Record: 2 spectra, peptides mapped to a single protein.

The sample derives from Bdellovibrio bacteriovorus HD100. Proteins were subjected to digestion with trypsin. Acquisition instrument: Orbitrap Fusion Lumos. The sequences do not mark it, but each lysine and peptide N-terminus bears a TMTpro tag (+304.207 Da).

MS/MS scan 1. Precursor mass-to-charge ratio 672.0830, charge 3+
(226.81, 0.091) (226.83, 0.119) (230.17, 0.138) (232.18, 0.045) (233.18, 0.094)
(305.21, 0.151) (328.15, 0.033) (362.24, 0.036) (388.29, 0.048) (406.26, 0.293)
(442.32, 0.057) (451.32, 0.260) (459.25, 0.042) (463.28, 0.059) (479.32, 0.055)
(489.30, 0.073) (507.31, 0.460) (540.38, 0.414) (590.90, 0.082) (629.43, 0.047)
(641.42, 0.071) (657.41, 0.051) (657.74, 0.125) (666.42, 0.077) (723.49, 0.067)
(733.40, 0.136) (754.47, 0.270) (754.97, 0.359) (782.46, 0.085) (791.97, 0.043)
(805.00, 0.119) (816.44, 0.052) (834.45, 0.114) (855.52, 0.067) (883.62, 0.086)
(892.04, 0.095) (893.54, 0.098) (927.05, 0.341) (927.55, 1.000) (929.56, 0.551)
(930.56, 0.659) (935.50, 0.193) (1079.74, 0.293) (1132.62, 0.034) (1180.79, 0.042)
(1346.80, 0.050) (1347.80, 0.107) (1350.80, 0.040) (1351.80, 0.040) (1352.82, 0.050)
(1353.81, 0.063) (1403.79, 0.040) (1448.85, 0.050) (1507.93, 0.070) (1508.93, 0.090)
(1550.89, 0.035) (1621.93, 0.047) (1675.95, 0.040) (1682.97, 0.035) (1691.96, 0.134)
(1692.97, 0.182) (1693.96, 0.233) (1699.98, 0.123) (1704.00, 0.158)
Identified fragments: 451.32 -> y1 | 883.62 -> y2 | 442.32 -> y2(2+) | 1079.74 -> y4 | 540.38 -> y4(2+) | 1180.79 -> y5 | 590.90 -> y5(2+) | 641.42 -> y6(2+) | 1507.93 -> y8 | 754.47 -> y8(2+) | 805.00 -> y9(2+) | 406.26 -> b1 | 507.31 -> b2 | 733.40 -> b4 | 834.45 -> b5 | 935.50 -> b6 | 782.46 -> b9(2+) | 489.30 -> b2-18 | 816.44 -> b5-18 | 479.32 -> a2 | 328.15 -> int TPE | 629.43 -> int PVK | 305.21 -> intact tag | 754.97 -> y8(2+) M+1 | 1508.93 -> y8 M+1
Peptide call: TTPETTPVKK - 99%

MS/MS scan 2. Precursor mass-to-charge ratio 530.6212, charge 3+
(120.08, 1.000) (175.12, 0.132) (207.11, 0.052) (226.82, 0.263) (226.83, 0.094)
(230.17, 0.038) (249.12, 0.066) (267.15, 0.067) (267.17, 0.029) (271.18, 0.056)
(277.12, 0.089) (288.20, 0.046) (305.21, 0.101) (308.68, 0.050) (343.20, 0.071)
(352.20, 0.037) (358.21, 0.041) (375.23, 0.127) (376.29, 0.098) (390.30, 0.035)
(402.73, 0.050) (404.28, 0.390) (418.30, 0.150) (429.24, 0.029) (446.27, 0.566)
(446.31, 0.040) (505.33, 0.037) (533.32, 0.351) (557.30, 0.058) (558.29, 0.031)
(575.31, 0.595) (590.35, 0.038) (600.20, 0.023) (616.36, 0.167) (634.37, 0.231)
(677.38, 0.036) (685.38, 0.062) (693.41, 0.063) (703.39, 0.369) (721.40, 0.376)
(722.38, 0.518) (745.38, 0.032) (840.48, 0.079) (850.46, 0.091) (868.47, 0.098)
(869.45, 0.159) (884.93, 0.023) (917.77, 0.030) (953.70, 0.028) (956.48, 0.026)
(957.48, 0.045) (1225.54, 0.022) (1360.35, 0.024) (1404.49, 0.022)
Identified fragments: 175.12 -> y1 | 288.20 -> y2 | 375.23 -> y3 | 446.27 -> y4 | 575.31 -> y5 | 722.38 -> y6 | 869.45 -> y7 | 956.48 -> y8 | 404.28 -> b1 | 533.32 -> b2 | 634.37 -> b3 | 721.40 -> b4 | 868.47 -> b5 | 271.18 -> y2-17 | 358.21 -> y3-17 | 429.24 -> y4-17 | 557.30 -> y5-18 | 616.36 -> b3-18 | 703.39 -> b4-18 | 850.46 -> b5-18 | 376.29 -> a1 | 505.33 -> a2 | 693.41 -> a4 | 840.48 -> a5 | 249.12 -> int FE-28 | 277.12 -> int FE | 120.08 -> imm(F) | 305.21 -> intact tag
Peptide call: VETSFFEASLR - 99%

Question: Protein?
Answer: TIGR03545 family protein (Bd2946, Q6MJ40).

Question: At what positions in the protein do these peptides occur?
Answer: TTPETTPVKK (2-11), VETSFFEASLR (66-76).

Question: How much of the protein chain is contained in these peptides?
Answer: In residues: 21 of 651, or 3%.